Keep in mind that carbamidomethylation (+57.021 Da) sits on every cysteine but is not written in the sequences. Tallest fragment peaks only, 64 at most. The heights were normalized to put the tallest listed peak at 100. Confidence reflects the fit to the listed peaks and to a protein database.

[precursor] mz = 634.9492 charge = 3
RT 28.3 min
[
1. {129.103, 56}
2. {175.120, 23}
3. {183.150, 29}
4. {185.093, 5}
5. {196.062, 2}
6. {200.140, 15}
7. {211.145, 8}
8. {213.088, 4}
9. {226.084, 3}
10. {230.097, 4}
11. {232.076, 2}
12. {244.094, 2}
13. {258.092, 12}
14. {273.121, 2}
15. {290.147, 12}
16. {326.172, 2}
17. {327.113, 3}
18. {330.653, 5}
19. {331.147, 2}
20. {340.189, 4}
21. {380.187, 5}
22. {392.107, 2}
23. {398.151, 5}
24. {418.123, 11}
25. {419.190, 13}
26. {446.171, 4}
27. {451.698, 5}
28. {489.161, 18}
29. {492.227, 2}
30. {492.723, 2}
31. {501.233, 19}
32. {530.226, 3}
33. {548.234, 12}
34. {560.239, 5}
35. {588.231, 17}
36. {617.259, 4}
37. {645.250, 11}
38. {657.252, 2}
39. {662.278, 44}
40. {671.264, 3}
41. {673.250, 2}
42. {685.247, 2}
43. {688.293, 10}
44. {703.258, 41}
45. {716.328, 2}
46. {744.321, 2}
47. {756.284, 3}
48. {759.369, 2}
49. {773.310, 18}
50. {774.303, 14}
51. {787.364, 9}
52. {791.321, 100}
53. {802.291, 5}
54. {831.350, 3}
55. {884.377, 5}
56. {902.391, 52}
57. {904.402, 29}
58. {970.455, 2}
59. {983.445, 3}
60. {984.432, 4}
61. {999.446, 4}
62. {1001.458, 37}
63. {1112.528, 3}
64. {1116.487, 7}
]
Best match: AKPCCAVDPIENEEDR - 98%
Elemental formula: C76H123N23O30S2
Error: +0.5 ppm
Intensity explained: 84%
Bond coverage: 12 of 15
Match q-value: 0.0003
Observed mass: 1901.826 Da
Stretches of unproven order: A1-K2, P3-C5
Peak assignments:
[
1. {129.103, 56} unknown
2. {175.120, 23} y1
3. {183.150, 29} internal PI-CO
4. {185.093, 5} internal DP-CO
5. {196.062, 2} unknown
6. {200.140, 15} b2
7. {211.145, 8} internal PI
8. {213.088, 4} internal DP
9. {226.084, 3} internal EN-H2O
10. {230.097, 4} internal PC-CO
11. {232.076, 2} internal CA
12. {244.094, 2} internal EN
13. {258.092, 12} internal PC
14. {273.121, 2} y2-NH3
15. {290.147, 12} y2
16. {326.172, 2} internal DPI
17. {327.113, 3} unknown
18. {330.653, 5} unknown
19. {331.147, 2} internal CAV
20. {340.189, 4} internal PIE
21. {380.187, 5} unknown
22. {392.107, 2} internal CCA
23. {398.151, 5} unknown
24. {418.123, 11} internal PCC
25. {419.190, 13} y3
26. {446.171, 4} internal CAVD
27. {451.698, 5} b8++
28. {489.161, 18} internal PCCA
29. {492.227, 2} y8-H2O++
30. {492.723, 2} y8-NH3++
31. {501.233, 19} y8++
32. {530.226, 3} y4-H2O
33. {548.234, 12} y4
34. {560.239, 5} unknown
35. {588.231, 17} internal PCCAV
36. {617.259, 4} b5
37. {645.250, 11} y5-NH3
38. {657.252, 2} unknown
39. {662.278, 44} y5
40. {671.264, 3} b6-NH3
41. {673.250, 2} unknown
42. {685.247, 2} unknown
43. {688.293, 10} b6
44. {703.258, 41} internal PCCAVD
45. {716.328, 2} unknown
46. {744.321, 2} unknown
47. {756.284, 3} unknown
48. {759.369, 2} a7
49. {773.310, 18} y6-H2O
50. {774.303, 14} unknown
51. {787.364, 9} b7
52. {791.321, 100} y6
53. {802.291, 5} unknown
54. {831.350, 3} unknown
55. {884.377, 5} b8-H2O
56. {902.391, 52} b8
57. {904.402, 29} y7
58. {970.455, 2} unknown
59. {983.445, 3} y8-H2O
60. {984.432, 4} y8-NH3
61. {999.446, 4} b9
62. {1001.458, 37} y8
63. {1112.528, 3} b10
64. {1116.487, 7} y9
]

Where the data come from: Proteins were proteolysed with trypsin. Spectra were acquired by HCD fragmentation; the instrument was Orbitrap Exploris 480.